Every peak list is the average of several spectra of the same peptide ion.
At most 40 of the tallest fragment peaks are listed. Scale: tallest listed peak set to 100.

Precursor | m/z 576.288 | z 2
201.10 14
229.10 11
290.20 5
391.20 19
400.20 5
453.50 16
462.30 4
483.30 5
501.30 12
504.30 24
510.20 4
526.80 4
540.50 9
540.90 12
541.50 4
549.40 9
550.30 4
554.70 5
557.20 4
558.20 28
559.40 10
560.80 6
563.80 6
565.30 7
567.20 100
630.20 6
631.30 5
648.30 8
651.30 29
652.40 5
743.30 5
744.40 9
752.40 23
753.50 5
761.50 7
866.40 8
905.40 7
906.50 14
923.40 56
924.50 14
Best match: DLGNTFLTDR (0.99)
Formula: C49H78N14O18
Theoretical neutral mass: 1150.5619 Da
Backbone bonds with an ion: 7 of 9
Protein: Probable DNA-directed RNA polymerase I subunit RPA2 (rpa2, Q9P7X8)
Taxon: Schizosaccharomyces pombe
Matched peaks: 201.10 (a2) | 229.10 (b2) | 290.20 (y2) | 391.20 (y3) | 400.20 (b4) | 462.30 (y8++) | 483.30 (b5-H2O) | 501.30 (b5) | 504.30 (y4) | 567.20 (parent-H2O++) | 630.20 (b6-H2O) | 648.30 (b6) | 651.30 (y5) | 652.40 (y5 M+1) | 743.30 (b7-H2O) | 744.40 (b7-NH3) | 752.40 (y6) | 753.50 (y6 M+1) | 761.50 (b7) | 866.40 (y7) | 905.40 (y8-H2O) | 906.50 (y8-NH3) | 923.40 (y8) | 924.50 (y8 M+1)

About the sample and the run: Derived from Schizosaccharomyces pombe. Fragmentation technique: CID. Fragment masses are of low resolution, good to about 0.5 m/z.